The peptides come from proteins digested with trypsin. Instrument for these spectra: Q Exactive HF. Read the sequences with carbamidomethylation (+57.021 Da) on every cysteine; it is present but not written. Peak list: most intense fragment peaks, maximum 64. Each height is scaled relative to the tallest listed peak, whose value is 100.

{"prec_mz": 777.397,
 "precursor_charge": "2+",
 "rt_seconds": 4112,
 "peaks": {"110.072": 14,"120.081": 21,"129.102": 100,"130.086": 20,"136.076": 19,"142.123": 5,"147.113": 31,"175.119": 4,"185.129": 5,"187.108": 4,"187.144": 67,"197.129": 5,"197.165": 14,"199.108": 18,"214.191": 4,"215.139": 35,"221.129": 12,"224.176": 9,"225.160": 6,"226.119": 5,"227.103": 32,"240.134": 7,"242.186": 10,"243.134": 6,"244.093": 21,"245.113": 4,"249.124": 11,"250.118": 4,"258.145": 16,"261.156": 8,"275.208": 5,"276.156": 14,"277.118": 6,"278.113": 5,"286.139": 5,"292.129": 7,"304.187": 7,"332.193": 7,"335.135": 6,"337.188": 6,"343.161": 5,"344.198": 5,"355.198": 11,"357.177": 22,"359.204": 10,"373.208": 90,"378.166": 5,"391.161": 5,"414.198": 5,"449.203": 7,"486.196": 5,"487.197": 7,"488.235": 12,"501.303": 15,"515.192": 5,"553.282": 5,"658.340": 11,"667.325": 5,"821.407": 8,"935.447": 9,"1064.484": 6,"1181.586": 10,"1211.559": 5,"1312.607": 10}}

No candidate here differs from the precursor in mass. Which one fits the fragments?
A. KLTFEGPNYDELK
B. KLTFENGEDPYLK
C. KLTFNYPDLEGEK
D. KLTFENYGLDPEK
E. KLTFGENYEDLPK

Candidate D. Tally of matched b and y ions: 7 for A, 7 for B, 6 for C, 12 for D and 5 for E.

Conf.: almost certain
Peak labels: 147.113 is y1, 276.156 is y2, 373.208 is y3, 488.235 is y4, 658.340 is y6, 821.407 is y7, 935.447 is y8, 1064.484 is y9, 1211.559 is y10, 1312.607 is y11, 242.186 is b2, 1181.586 is b10, 129.102 is y1-H2O, 130.086 is y1-NH3, 258.145 is y2-H2O, 355.198 is y3-H2O, 224.176 is b2-H2O, 225.160 is b2-NH3, 214.191 is a2, 286.139 is internal-GLD, 335.135 is internal-NYG, 378.166 is internal-TFE, 391.161 is internal-FEN, 449.203 is internal-YGLD, 120.081 is immonium F, 136.076 is immonium Y